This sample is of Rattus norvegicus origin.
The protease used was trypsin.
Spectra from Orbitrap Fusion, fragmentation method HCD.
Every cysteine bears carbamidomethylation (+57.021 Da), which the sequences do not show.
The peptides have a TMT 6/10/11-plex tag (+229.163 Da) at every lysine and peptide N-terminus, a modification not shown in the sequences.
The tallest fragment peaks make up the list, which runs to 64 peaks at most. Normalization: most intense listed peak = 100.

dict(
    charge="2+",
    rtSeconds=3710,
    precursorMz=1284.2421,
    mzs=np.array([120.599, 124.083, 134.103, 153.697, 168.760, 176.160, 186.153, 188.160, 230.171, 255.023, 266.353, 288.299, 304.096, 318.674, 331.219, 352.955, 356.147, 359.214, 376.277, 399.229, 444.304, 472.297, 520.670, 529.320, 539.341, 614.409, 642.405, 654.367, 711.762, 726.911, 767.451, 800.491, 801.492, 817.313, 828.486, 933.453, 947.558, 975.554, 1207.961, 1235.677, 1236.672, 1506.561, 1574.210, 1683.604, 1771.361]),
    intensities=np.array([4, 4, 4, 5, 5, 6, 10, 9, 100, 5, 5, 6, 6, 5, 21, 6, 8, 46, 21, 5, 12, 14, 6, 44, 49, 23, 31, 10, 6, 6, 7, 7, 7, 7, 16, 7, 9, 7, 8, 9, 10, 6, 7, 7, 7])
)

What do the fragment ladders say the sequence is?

Precursor m/z = 1284.2421, charge = 2+, neutral mass = 2566.470 Da.

y series from the C-terminal end, starting value H2O + H+ (19.018):
y1 376.277: +357.259 = K(+229.16)
y2 539.341: +163.064 = Y
y3 654.367: +115.026 = D
y4 767.451: +113.084 = L/I
y 1235.677: +468.226 = an open gap
From the end of the y ladder to the whole peptide (MH+): 1331.80 = an open gap

b ladder, read from the N-terminal end, beginning with a proton (1.007):
b1 359.214: +358.207 = E with the terminal +229.16
b2 472.297: +113.083 = L/I
b3 529.320: +57.023 = G
b4 642.405: +113.085 = L/I
b5 828.486: +186.081 = W
b6 975.554: +147.068 = F

The complement of y 1235.677 lies 357.25 from b 975.554: K(+229.16)

Partial sequence: ELGLWFK(468.226 Da)LDYK. I and L are not distinguished.

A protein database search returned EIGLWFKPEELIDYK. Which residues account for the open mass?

468.226: PEEL, 468.222 by calculation
Calculated mass 2566.466 Da; observed 2566.470 Da.

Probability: 0.99
Peak labels:
230.171 → whole tag
539.341 → y2
359.214 → b1
529.320 → b3
642.405 → b4
614.409 → a4
331.219 → a1
376.277 → y1
828.486 → b5
472.297 → b2
444.304 → a2
654.367 → y3
1236.672 → y8 isotope
1235.677 → y8
947.558 → a6
356.147 → internal-PEE
767.451 → y4
975.554 → b6
800.491 → a5